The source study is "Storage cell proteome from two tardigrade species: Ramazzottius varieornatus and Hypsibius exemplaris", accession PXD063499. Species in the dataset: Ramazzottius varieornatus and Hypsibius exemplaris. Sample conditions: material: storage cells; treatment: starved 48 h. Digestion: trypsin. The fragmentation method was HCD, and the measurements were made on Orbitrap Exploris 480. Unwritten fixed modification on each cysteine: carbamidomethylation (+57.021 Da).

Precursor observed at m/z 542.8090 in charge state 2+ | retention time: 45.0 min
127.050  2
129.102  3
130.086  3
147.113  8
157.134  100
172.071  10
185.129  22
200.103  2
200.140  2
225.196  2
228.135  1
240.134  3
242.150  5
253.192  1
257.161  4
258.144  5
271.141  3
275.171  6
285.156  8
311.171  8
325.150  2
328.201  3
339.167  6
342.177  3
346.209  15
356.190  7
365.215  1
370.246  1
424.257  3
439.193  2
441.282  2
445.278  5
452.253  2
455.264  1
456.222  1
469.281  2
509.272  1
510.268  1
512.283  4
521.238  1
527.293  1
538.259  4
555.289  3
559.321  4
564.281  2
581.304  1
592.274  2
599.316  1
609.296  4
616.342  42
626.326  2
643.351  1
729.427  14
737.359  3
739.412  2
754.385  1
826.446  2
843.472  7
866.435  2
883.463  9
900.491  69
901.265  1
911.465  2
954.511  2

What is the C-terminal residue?
Lysine, written K.

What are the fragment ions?
147.113 [y1]; 275.171 [y2]; 346.209 [y3]; 445.278 [y4]; 559.321 [y5]; 616.342 [y6]; 729.427 [y7]; 365.215 [y7 2+]; 843.472 [y8]; 900.491 [y9]; 185.129 [b2]; 242.150 [b3]; 356.190 [b4]; 469.281 [b5]; 739.412 [b8]; 129.102 [y1-H2O]; 130.086 [y1-NH3]; 257.161 [y2-H2O]; 258.144 [y2-NH3]; 328.201 [y3-H2O]; 599.316 [y6-NH3]; 826.446 [y8-NH3]; 883.463 [y9-NH3]; 339.167 [b4-NH3]; 452.253 [b5-NH3]; 509.272 [b6-NH3]; 157.134 [a2]; 441.282 [a5]; 172.071 [int(GN)]; 200.103 [int(AQ)]; 200.140 [int(NL-CO)]; 228.135 [int(NL)]; 271.141 [int(GNV)]; 285.156 [int(IGN)]; 342.177 [int(GNLG)]

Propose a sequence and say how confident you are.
{"AIGNLGNVAQK": "near certain, 99%"}

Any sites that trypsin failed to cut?
Zero missed sites.

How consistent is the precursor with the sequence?
From the calculated m/z, 542.8091, an error of -0.2 ppm follows.